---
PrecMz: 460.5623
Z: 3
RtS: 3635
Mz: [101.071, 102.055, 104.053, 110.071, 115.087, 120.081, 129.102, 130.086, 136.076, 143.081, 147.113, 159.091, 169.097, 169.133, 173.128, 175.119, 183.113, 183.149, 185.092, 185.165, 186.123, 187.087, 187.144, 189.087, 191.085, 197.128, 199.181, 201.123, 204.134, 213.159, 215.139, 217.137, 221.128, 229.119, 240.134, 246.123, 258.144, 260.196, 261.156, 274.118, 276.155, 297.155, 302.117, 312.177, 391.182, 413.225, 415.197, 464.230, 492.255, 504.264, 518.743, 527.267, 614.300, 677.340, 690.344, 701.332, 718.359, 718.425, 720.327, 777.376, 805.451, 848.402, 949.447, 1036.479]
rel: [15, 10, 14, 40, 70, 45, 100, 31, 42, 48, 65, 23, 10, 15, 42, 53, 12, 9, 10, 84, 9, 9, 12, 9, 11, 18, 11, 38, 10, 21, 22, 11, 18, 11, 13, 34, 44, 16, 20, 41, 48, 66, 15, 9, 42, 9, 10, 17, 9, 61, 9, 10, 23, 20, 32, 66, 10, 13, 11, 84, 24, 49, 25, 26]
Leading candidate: VLMSTFSSNTHR (confidence 55%); or VIMSTFSSNTHR (confidence 45%)
Neutral mass: 1378.665 Da
Assignments (top candidate): 185.17 is a2 | 701.33 is y6 | 175.12 is y1 | 848.40 is y7 | 120.08 is imm. F | 110.07 is imm. H | 1036.48 is y9 | 949.45 is y8 | 614.30 is y5 | 213.16 is b2 | 104.05 is imm. M | 527.27 is y4 | 413.23 is y3 | 312.18 is y2 | 518.74 is y9++
Likely interfering peptide: AASWIDEK, 2+, precursor 460.23. Ions: 143.08 is b2 | 147.11 is y1 | 276.16 is y2 | 391.18 is y3 | 504.26 is y4 | 690.34 is y5 | 777.38 is y6

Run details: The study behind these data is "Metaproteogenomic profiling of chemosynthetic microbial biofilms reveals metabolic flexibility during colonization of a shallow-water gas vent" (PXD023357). Conditions of this sample: organism: microbial mat metagenome (Epsilon- and Gammaproteobacteria); material: filamentous microbial biofilm; setting: shallow-water marine gas vent, about 3 m depth; extract: total protein, Laemmli buffer and urea, in-gel trypsin digest; method: label-free nanoLC-MS/MS, C18, Q Exactive HF, data-dependent acquisition. The proteins underwent trypsin digestion.